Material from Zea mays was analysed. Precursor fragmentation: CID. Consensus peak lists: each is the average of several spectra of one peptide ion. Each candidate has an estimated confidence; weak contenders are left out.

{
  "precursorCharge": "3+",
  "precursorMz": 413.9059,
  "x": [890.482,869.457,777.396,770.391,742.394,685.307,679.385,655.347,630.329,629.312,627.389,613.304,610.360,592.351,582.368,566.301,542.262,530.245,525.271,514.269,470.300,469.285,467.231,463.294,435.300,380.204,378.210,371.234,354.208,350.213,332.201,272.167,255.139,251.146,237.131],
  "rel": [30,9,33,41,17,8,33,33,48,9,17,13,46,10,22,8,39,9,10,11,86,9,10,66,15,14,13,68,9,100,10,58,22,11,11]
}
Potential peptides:
1. LVHLFC[Carbamidomethyl]VVPR - 99%
Modified residues: carbamidomethylation on C6
Monoisotopic mass: 1238.6958 Da
Intensity explained: 78%
Order not shown by the fragments: L1-V2, P9-R10
Identified fragments:
- 272.167: y2
- 371.234: y3
- 470.300: y4
- 630.329: y5
- 777.396: y6
- 890.482: y7
- 514.269: y8^2
- 350.213: b3
- 463.294: b4
- 610.360: b5
- 770.391: b6
- 869.457: b7
- 255.139: y2-NH3
- 354.208: y3-NH3
- 613.304: y5-NH3
- 332.201: b3-H2O
- 592.351: b5-H2O
- 435.300: a4
- 582.368: a5
- 742.394: a6
- 237.131: internal-VH
- 251.146: internal-HL